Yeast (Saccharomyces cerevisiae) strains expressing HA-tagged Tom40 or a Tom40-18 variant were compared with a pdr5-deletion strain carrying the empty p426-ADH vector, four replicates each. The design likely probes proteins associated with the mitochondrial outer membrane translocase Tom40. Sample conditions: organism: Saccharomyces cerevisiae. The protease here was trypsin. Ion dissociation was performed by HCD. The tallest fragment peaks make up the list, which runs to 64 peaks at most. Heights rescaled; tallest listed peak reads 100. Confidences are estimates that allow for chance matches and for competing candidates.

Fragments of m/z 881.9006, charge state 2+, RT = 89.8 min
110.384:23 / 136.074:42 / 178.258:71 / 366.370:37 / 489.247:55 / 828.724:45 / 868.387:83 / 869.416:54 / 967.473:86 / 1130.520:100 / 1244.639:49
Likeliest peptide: TTDSDLYVTYDQWR
How sure: 0.60
Runners-up: something else - 0.40
Peak labels: 136.074 immonium Y; 868.387 y6; 967.473 y7; 1130.520 y8